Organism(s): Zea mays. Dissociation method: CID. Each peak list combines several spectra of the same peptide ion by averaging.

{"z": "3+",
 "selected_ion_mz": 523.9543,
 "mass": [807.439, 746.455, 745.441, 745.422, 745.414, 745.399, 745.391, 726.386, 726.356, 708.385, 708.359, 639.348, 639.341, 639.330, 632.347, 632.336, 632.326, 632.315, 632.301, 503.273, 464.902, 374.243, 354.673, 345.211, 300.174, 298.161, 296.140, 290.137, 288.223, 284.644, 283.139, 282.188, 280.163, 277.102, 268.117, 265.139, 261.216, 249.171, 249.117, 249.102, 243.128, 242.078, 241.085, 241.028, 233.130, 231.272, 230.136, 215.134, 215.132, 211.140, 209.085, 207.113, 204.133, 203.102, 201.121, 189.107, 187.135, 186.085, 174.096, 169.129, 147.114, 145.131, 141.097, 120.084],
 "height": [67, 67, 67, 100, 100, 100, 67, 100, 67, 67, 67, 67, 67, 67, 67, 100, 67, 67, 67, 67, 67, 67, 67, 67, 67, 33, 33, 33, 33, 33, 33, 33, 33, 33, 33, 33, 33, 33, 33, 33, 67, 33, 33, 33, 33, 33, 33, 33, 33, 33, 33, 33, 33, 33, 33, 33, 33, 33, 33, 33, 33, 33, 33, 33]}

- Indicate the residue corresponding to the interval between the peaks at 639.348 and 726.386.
  The residue matching the gap of 87.038 is serine (S), residue mass 87.032.

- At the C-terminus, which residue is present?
  Lysine, symbol K.

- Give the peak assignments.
  147.114 = y(1), 204.133 = y(2), 374.243 = y(4), 503.273 = y(5), 632.326 = y(6), 745.414 = y(7), 211.140 = b(2), 639.348 = b(6), 726.386 = b(7), 708.359 = b(7)-H2O, 807.439 = b(8)-H2O

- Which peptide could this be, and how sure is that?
  IPLSNNSVIEEGLGK (99%)

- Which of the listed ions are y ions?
  y1, y2, y4, y5, y6 and y7.

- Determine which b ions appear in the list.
  b2, b6 and b7.